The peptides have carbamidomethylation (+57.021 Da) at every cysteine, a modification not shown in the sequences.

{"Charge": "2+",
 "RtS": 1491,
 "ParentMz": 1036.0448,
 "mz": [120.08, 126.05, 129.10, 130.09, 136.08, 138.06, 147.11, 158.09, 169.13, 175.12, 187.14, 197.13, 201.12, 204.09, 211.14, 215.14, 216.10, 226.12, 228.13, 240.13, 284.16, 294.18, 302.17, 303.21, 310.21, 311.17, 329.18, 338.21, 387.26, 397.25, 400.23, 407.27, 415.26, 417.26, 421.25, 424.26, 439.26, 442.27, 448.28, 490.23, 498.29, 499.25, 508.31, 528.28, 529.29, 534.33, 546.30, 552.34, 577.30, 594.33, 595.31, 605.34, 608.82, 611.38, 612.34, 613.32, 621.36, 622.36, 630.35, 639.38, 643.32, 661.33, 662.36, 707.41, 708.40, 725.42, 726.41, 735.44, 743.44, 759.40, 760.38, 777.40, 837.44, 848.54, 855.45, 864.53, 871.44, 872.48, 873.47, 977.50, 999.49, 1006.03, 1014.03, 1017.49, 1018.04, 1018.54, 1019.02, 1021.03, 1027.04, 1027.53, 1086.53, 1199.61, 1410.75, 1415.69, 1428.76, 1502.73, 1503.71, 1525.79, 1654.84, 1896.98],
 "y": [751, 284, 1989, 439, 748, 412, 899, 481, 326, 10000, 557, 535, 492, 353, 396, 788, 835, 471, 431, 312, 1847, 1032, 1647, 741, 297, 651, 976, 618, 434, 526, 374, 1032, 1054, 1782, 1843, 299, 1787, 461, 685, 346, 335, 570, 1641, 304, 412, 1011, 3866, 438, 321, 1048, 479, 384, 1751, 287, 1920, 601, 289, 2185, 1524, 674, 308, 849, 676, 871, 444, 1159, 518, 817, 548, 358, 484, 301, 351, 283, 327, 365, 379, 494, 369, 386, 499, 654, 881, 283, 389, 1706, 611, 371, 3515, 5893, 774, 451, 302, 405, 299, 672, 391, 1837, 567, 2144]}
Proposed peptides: {"[-17.0265]-QLLTLSSELSQARDENKR": 0.99}
Mods: cyclisation to pyroglutamate on the N-terminus | Formula: C86H147N27O32 | Precursor mass error: +2.2 ppm | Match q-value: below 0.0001 | Protein match: Ezrin (EZR, P15311) | Location: 530-547 | Taxon: Homo sapiens
Matched peaks: y_1-NH3 158.09; y_1 175.12; internal LT-CO 187.14; a_2 197.13; internal LS 201.12; internal LT 215.14; internal SQ 216.10; internal TLS-H2O 284.16; internal TLS 302.17; y_2 303.21; a_3 310.21; internal LSQ-H2O 311.17; internal LSQ 329.18; b_3 338.21; y_3-NH3 400.23; internal LTLS 415.26; y_3 417.26; b_4-H2O 421.25; b_4 439.26; b_5-H2O 534.33; y_4 546.30; b_5 552.34; y_10^2 608.82; a_6 611.38; b_6-H2O 621.36; b_6 639.38; y_5-H2O 643.32; y_5 661.33; b_7-H2O 708.40; b_7 726.41; y_13^2 760.38; b_8-H2O 837.44; b_8 855.45; y_7-NH3 871.44; y_8-NH3 999.49; precursor-H2O^2 1027.04; precursor-NH3^2 1027.53; y_9-NH3 1086.53; y_10-NH3 1199.61; b_13 1410.75; y_12-NH3 1415.69; y_13-NH3 1502.73; b_14 1525.79; b_15 1654.84; b_17 1896.98

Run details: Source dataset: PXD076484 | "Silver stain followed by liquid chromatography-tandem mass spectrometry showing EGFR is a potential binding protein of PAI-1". The biological source of the sample is Homo sapiens. Experimental condition: strain: Panc-1; material: pancreatic ductal adenocarcinoma cells; treatment: pull-down with bait Flag-PAI-1; extract: anti-Flag immunoprecipitate. The peptides come from proteins digested with trypsin. Acquisition details: instrument Q Exactive Plus, fragmentation HCD.